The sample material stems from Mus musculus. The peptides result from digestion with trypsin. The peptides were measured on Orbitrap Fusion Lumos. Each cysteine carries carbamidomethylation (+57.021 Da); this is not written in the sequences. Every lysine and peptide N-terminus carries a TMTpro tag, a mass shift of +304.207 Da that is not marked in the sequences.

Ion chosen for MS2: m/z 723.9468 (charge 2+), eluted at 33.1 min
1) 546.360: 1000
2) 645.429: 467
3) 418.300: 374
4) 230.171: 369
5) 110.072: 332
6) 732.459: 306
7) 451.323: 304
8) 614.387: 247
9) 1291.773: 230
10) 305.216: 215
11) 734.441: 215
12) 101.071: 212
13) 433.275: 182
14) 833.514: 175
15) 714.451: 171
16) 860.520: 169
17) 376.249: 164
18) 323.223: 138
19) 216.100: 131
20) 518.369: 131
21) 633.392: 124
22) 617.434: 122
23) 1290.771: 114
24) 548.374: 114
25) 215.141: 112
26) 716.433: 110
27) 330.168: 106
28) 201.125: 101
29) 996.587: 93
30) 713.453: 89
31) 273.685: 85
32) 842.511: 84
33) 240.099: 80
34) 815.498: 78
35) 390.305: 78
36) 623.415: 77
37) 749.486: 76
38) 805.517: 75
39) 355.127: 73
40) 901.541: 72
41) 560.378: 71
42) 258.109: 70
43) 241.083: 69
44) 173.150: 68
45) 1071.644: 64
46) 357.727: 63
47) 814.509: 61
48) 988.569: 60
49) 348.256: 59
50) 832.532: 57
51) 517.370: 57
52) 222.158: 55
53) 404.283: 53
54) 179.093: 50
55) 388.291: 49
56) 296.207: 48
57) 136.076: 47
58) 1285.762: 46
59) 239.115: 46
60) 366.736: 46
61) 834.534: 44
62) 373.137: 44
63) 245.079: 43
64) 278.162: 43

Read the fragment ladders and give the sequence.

For precursor m/z 723.9468 and charge 2+: neutral mass 1445.879 Da.

Start at 19.018 (water plus a proton) and follow the y series from the C-terminus:
y1 451.323: +432.305 = K(+304.21)
y2 614.387: +163.064 = Y
y3 713.453: +99.066 = V
y4 814.509: +101.056 = T
y5 901.541: +87.032 = S
y7 1071.644: +170.103 = a gap that fits A + V, or G + L/I (order open)
Subtract the last y ion from the whole peptide (MH+): 375.24 = A with the terminal +304.21

Here is the b series, read from the N-terminus and starting from a proton (1.007):
b1 376.249: +375.242 = A with the terminal +304.21
b2 433.275: +57.026 = G
b3 546.360: +113.085 = L/I
b4 633.392: +87.032 = S
b5 734.441: +101.049 = T
b6 833.514: +99.073 = V
Gap from the last b ion to MH+ - H2O: 595.36 = a gap that fits K(+304.21) + Y (order open)

The spectrum is assigned to AGLSTVYK, calculated mass 1445.874 Da. Note that the steps do not separate L from I.

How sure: 0.99
Assignments: b3 = 546.360 | y1 = 451.323 | y2 = 614.387 | whole tag = 305.216 | b5 = 734.441 | b2 = 433.275 | b6 = 833.514 | b1 = 376.249 | a3 = 518.369 | b4 = 633.392 | b5-H2O = 716.433 | y3 = 713.453 | b6-H2O = 815.498 | a6 = 805.517 | y5 = 901.541 | y7 = 1071.644 | y4 = 814.509 | a1 = 348.256 | immonium Y = 136.076